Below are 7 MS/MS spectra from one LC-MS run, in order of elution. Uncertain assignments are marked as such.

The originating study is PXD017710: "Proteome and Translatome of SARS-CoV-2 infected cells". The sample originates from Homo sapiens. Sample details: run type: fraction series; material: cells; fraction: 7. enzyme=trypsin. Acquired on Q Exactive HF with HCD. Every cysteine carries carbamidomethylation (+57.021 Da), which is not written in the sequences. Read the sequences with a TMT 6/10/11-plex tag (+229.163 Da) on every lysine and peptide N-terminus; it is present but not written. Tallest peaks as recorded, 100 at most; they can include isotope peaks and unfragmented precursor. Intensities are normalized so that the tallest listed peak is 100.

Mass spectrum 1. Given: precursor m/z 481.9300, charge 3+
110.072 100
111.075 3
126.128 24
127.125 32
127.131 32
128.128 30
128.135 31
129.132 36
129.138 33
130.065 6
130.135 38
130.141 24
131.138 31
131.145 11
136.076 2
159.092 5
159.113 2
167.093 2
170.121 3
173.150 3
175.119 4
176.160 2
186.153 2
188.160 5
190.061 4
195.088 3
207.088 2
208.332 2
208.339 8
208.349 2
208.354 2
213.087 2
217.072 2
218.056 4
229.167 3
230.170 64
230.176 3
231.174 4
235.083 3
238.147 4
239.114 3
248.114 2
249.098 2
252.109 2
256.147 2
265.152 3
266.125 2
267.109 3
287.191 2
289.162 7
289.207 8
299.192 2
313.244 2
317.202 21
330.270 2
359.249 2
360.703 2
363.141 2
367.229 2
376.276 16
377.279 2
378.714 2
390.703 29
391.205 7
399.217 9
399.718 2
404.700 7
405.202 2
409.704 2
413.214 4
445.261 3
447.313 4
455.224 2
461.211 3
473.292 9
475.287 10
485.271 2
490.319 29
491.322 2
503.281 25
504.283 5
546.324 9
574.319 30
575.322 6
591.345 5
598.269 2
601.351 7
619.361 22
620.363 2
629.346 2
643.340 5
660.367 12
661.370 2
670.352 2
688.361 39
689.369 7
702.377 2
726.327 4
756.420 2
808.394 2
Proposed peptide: SWANHENK (99%)
Fragment ions:
| m/z | ion |
|---|---|
| 376.276 | y1 |
| 490.319 | y2 |
| 619.361 | y3 |
| 756.420 | y4 |
| 378.714 | y4++ |
| 317.202 | b1 |
| 503.281 | b2 |
| 574.319 | b3 |
| 688.361 | b4 |
| 413.214 | b5++ |
| 359.249 | y1-NH3 |
| 473.292 | y2-NH3 |
| 601.351 | y3-H2O |
| 485.271 | b2-H2O |
| 670.352 | b4-H2O |
| 808.394 | b5-NH3 |
| 404.700 | b5-NH3++ |
| 289.207 | a1 |
| 475.287 | a2 |
| 546.324 | a3 |
| 660.367 | a4 |
| 239.114 | internal HE-CO |
| 249.098 | internal HE-H2O |
| 252.109 | internal NH |
| 267.109 | internal HE |
| 110.072 | imm H |
| 159.092 | imm W |
| 230.170 | intact tag |
| 126.128 | reporter ion |
| 127.125 | reporter ion |
| 127.131 | reporter ion |
| 128.128 | reporter ion |
| 128.135 | reporter ion |
| 129.132 | reporter ion |
| 129.138 | reporter ion |
| 130.135 | reporter ion |
| 130.141 | reporter ion |
| 131.138 | reporter ion |
| 131.145 | reporter ion |
| 111.075 | imm H M+1 |
| 231.174 | intact tag M+1 |
| 377.279 | y1 M+1 |
| 405.202 | b5-NH3++ M+1 |
| 491.322 | y2 M+1 |
| 504.283 | b2 M+1 |
| 575.322 | b3 M+1 |
| 620.363 | y3 M+1 |
| 661.370 | a4 M+1 |
| 689.369 | b4 M+1 |

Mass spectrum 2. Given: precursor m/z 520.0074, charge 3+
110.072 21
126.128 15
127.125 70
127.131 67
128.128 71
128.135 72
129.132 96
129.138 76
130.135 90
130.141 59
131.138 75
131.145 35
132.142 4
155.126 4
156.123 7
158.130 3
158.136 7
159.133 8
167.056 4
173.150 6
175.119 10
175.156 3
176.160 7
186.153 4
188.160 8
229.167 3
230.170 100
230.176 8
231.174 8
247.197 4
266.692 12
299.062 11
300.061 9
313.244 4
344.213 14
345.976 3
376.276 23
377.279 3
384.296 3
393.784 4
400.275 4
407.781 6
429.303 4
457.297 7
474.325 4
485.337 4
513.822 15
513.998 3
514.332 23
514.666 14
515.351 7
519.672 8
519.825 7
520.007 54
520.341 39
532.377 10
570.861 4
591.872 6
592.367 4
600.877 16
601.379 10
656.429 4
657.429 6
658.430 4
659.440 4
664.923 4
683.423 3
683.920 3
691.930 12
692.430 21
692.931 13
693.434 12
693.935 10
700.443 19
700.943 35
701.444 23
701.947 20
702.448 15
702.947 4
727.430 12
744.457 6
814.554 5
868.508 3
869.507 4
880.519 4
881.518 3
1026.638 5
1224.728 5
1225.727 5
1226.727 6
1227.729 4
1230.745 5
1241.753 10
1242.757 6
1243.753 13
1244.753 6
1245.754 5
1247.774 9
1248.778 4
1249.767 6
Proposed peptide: NLKPDRK (50%); else NIKPDRK (50%)
Fragment ions (first sequence):
| m/z | ion |
|---|---|
| 376.276 | y1 |
| 532.377 | y2 |
| 266.692 | y2++ |
| 744.457 | y4 |
| 344.213 | b1 |
| 457.297 | b2 |
| 814.554 | b3 |
| 407.781 | b3++ |
| 1026.638 | b5 |
| 513.822 | b5++ |
| 591.872 | b6++ |
| 515.351 | y2-NH3 |
| 727.430 | y4-NH3 |
| 429.303 | a2 |
| 513.998 | precursor-H2O+++ |
| 514.332 | precursor-NH3+++ |
| 520.007 | precursor+++ |
| 230.170 | intact tag |
| 126.128 | reporter ion |
| 127.125 | reporter ion |
| 127.131 | reporter ion |
| 128.128 | reporter ion |
| 128.135 | reporter ion |
| 129.132 | reporter ion |
| 129.138 | reporter ion |
| 130.135 | reporter ion |
| 130.141 | reporter ion |
| 131.138 | reporter ion |
| 131.145 | reporter ion |
| 132.142 | reporter ion M+1 |
| 231.174 | intact tag M+1 |
| 377.279 | y1 M+1 |
| 514.666 | precursor-NH3+++ M+1 |
| 520.341 | precursor+++ M+1 |

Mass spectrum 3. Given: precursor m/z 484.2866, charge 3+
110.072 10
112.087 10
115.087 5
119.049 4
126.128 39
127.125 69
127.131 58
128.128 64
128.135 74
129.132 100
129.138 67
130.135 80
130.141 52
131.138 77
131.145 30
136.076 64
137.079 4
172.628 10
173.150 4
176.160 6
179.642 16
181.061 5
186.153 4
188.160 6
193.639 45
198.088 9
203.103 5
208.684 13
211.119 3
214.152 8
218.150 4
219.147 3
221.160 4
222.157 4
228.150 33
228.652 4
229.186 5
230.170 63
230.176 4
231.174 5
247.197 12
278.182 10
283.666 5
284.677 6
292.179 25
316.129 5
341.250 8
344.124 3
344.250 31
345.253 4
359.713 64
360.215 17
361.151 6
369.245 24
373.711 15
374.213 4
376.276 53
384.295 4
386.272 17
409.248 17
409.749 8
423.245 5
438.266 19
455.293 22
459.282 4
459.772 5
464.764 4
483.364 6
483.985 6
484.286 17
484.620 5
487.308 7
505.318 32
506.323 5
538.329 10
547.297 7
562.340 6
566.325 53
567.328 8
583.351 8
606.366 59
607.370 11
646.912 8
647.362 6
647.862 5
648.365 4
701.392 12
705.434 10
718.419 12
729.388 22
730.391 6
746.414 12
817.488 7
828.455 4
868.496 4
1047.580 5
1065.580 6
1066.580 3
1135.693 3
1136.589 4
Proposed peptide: RQMSLTEK (80%)
Fragment ions:
| m/z | ion |
|---|---|
| 376.276 | y1 |
| 505.318 | y2 |
| 606.366 | y3 |
| 1065.580 | y7 |
| 386.272 | b1 |
| 193.639 | b1++ |
| 423.245 | b5++ |
| 487.308 | y2-H2O |
| 828.455 | b5-NH3 |
| 464.764 | b6-H2O++ |
| 484.286 | precursor+++ |
| 112.087 | imm R-NH3 |
| 230.170 | intact tag |
| 126.128 | reporter ion |
| 127.125 | reporter ion |
| 127.131 | reporter ion |
| 128.128 | reporter ion |
| 128.135 | reporter ion |
| 129.132 | reporter ion |
| 129.138 | reporter ion |
| 130.135 | reporter ion |
| 130.141 | reporter ion |
| 131.138 | reporter ion |
| 131.145 | reporter ion |
| 231.174 | intact tag M+1 |
| 484.620 | precursor+++ M+1 |
| 506.323 | y2 M+1 |
| 607.370 | y3 M+1 |
| 1066.580 | y7 M+1 |

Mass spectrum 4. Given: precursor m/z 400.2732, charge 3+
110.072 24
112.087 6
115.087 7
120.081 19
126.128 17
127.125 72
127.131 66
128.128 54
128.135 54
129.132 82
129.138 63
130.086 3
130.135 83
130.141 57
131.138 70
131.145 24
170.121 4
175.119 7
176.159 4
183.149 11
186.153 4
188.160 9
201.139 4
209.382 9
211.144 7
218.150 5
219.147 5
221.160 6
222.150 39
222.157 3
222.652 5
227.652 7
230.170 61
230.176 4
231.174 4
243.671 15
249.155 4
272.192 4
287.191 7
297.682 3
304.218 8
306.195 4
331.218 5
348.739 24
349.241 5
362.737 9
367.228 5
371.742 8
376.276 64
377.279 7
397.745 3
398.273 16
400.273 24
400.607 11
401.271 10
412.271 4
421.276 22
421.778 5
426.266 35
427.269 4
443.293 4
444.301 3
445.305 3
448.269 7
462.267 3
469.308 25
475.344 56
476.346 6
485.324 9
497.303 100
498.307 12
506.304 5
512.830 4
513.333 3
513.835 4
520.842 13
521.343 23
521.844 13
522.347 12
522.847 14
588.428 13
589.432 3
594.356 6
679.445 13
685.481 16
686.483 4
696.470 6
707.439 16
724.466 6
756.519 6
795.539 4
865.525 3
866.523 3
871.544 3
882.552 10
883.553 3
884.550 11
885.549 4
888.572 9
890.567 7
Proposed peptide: GRAPLVK (99%)
Fragment ions:
| m/z | ion |
|---|---|
| 376.276 | y1 |
| 475.344 | y2 |
| 588.428 | y3 |
| 685.481 | y4 |
| 756.519 | y5 |
| 287.191 | b1 |
| 443.293 | b2 |
| 222.150 | b2++ |
| 306.195 | b4++ |
| 724.466 | b5 |
| 362.737 | b5++ |
| 412.271 | b6++ |
| 426.266 | b2-NH3 |
| 497.303 | b3-NH3 |
| 249.155 | b3-NH3++ |
| 594.356 | b4-NH3 |
| 297.682 | b4-NH3++ |
| 707.439 | b5-NH3 |
| 696.470 | a5 |
| 400.273 | precursor+++ |
| 183.149 | internal PL-CO |
| 211.144 | internal PL |
| 112.087 | imm R-NH3 |
| 230.170 | intact tag |
| 126.128 | reporter ion |
| 127.125 | reporter ion |
| 127.131 | reporter ion |
| 128.128 | reporter ion |
| 128.135 | reporter ion |
| 129.132 | reporter ion |
| 129.138 | reporter ion |
| 130.135 | reporter ion |
| 130.141 | reporter ion |
| 131.138 | reporter ion |
| 131.145 | reporter ion |
| 222.652 | b2++ M+1 |
| 231.174 | intact tag M+1 |
| 377.279 | y1 M+1 |
| 400.607 | precursor+++ M+1 |
| 427.269 | b2-NH3 M+1 |
| 476.346 | y2 M+1 |
| 498.307 | b3-NH3 M+1 |
| 589.432 | y3 M+1 |
| 686.483 | y4 M+1 |

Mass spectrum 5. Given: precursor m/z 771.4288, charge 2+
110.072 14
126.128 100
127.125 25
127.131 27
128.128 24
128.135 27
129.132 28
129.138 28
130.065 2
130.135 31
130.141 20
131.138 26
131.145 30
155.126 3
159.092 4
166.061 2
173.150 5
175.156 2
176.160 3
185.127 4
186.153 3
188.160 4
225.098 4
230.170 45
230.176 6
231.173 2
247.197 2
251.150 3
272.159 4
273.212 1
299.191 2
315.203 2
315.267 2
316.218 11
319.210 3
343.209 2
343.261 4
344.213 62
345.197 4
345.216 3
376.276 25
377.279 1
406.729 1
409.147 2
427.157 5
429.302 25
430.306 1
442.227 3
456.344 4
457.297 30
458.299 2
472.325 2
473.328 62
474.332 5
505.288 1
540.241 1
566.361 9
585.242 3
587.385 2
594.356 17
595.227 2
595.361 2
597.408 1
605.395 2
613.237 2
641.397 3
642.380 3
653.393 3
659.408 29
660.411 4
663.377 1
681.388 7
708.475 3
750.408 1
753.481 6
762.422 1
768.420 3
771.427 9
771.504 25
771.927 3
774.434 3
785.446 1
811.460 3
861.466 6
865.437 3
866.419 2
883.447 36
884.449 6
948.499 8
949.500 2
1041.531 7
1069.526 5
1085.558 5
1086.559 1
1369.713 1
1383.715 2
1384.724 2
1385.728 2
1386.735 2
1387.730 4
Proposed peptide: NIHSSDWPK (99%)
Fragment ions:
| m/z | ion |
|---|---|
| 376.276 | y1 |
| 473.328 | y2 |
| 659.408 | y3 |
| 774.434 | y4 |
| 861.466 | y5 |
| 948.499 | y6 |
| 1085.558 | y7 |
| 344.213 | b1 |
| 457.297 | b2 |
| 594.356 | b3 |
| 681.388 | b4 |
| 768.420 | b5 |
| 883.447 | b6 |
| 442.227 | b6++ |
| 1069.526 | b7 |
| 641.397 | y3-H2O |
| 642.380 | y3-NH3 |
| 663.377 | b4-H2O |
| 750.408 | b5-H2O |
| 865.437 | b6-H2O |
| 866.419 | b6-NH3 |
| 316.218 | a1 |
| 429.302 | a2 |
| 566.361 | a3 |
| 653.393 | a4 |
| 1041.531 | a7 |
| 762.422 | precursor-H2O++ |
| 771.427 | precursor++ |
| 225.098 | internal HS |
| 251.150 | internal IH |
| 427.157 | internal HSSD |
| 110.072 | imm H |
| 159.092 | imm W |
| 230.170 | intact tag |
| 126.128 | reporter ion |
| 127.125 | reporter ion |
| 127.131 | reporter ion |
| 128.128 | reporter ion |
| 128.135 | reporter ion |
| 129.132 | reporter ion |
| 129.138 | reporter ion |
| 130.135 | reporter ion |
| 130.141 | reporter ion |
| 131.138 | reporter ion |
| 131.145 | reporter ion |
| 231.173 | intact tag M+1 |
| 345.216 | b1 M+1 |
| 377.279 | y1 M+1 |
| 430.306 | a2 M+1 |
| 458.299 | b2 M+1 |
| 474.332 | y2 M+1 |
| 595.361 | b3 M+1 |
| 660.411 | y3 M+1 |
| 771.927 | precursor++ M+1 |
| 884.449 | b6 M+1 |
| 949.500 | y6 M+1 |
| 1086.559 | y7 M+1 |

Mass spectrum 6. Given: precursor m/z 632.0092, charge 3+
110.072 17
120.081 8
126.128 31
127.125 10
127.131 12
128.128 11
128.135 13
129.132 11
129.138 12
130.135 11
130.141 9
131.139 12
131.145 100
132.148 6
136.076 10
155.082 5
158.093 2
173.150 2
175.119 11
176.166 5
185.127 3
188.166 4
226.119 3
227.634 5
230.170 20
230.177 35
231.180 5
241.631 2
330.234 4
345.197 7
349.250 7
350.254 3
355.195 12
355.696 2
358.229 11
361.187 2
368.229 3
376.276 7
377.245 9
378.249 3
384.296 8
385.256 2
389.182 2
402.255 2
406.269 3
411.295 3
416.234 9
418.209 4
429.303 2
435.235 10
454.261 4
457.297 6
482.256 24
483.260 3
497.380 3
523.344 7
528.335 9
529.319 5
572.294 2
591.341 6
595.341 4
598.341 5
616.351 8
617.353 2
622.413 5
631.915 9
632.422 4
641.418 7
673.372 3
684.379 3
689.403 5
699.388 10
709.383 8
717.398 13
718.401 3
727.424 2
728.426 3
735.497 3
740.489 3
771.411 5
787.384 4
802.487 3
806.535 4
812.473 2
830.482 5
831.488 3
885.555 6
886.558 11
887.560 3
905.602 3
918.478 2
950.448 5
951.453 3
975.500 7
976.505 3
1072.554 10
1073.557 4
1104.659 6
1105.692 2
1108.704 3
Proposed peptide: DHINLPGFSGQNPLR (99%)
Fragment ions:
| m/z | ion |
|---|---|
| 175.119 | y1 |
| 385.256 | y3 |
| 684.379 | y6 |
| 771.411 | y7 |
| 918.478 | y8 |
| 975.500 | y9 |
| 1072.554 | y10 |
| 345.197 | b1 |
| 482.256 | b2 |
| 241.631 | b2++ |
| 595.341 | b3 |
| 709.383 | b4 |
| 355.195 | b4++ |
| 158.093 | y1-NH3 |
| 368.229 | y3-NH3 |
| 454.261 | a2 |
| 389.182 | internal PGFS |
| 110.072 | imm H |
| 120.081 | imm F |
| 230.170 | intact tag |
| 126.128 | reporter ion |
| 127.125 | reporter ion |
| 127.131 | reporter ion |
| 128.128 | reporter ion |
| 128.135 | reporter ion |
| 129.132 | reporter ion |
| 129.138 | reporter ion |
| 130.135 | reporter ion |
| 130.141 | reporter ion |
| 131.139 | reporter ion |
| 131.145 | reporter ion |
| 132.148 | reporter ion M+1 |
| 355.696 | b4++ M+1 |
| 483.260 | b2 M+1 |
| 976.505 | y9 M+1 |
| 1073.557 | y10 M+1 |
Probable second peptide in the scan: GELSTLLYNTHPYR, charge 3, m/z 631.67; its peaks: b2 416.234, y3 435.235, b3 529.319, y4 572.294, b4 616.351, b5 717.398, y6 787.384, b6 830.482, y7 950.448

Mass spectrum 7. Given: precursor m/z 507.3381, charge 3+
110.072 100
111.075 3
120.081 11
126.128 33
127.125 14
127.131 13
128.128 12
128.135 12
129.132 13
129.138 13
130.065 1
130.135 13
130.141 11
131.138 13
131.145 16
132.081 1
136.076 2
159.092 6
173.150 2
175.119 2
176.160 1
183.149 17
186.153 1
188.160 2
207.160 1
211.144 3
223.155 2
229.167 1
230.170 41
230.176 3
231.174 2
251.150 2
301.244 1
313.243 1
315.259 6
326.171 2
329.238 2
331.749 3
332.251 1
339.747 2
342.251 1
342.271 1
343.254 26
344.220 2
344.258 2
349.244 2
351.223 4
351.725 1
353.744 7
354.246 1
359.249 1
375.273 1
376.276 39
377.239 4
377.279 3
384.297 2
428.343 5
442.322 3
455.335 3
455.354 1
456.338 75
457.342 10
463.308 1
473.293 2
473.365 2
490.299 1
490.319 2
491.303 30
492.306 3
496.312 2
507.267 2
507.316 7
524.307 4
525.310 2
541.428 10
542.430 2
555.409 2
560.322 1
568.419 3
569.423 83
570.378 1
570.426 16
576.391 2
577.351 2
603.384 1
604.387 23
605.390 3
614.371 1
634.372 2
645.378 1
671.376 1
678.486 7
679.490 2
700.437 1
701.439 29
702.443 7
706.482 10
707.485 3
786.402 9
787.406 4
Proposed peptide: LLIHLPLDK (99%)
Fragment ions:
| m/z | ion |
|---|---|
| 376.276 | y1 |
| 491.303 | y2 |
| 604.387 | y3 |
| 701.439 | y4 |
| 351.223 | y4++ |
| 343.254 | b1 |
| 456.338 | b2 |
| 569.423 | b3 |
| 706.482 | b4 |
| 353.744 | b4++ |
| 359.249 | y1-NH3 |
| 473.293 | y2-H2O |
| 315.259 | a1 |
| 428.343 | a2 |
| 541.428 | a3 |
| 678.486 | a4 |
| 183.149 | internal LP-CO |
| 211.144 | internal LP |
| 223.155 | internal IH-CO |
| 251.150 | internal IH |
| 326.171 | internal PLD |
| 110.072 | imm H |
| 230.170 | intact tag |
| 126.128 | reporter ion |
| 127.125 | reporter ion |
| 127.131 | reporter ion |
| 128.128 | reporter ion |
| 128.135 | reporter ion |
| 129.132 | reporter ion |
| 129.138 | reporter ion |
| 130.135 | reporter ion |
| 130.141 | reporter ion |
| 131.138 | reporter ion |
| 131.145 | reporter ion |
| 111.075 | imm H M+1 |
| 231.174 | intact tag M+1 |
| 344.258 | b1 M+1 |
| 351.725 | y4++ M+1 |
| 354.246 | b4++ M+1 |
| 377.279 | y1 M+1 |
| 457.342 | b2 M+1 |
| 492.306 | y2 M+1 |
| 542.430 | a3 M+1 |
| 570.426 | b3 M+1 |
| 605.390 | y3 M+1 |
| 679.490 | a4 M+1 |
| 702.443 | y4 M+1 |
| 707.485 | b4 M+1 |
Probable second peptide in the scan: FFFDVGSNK, charge 3, m/z 506.95; its peaks: y2 490.319, b2 524.307, y3 577.351, y4 634.372, b3 671.376, b4 786.402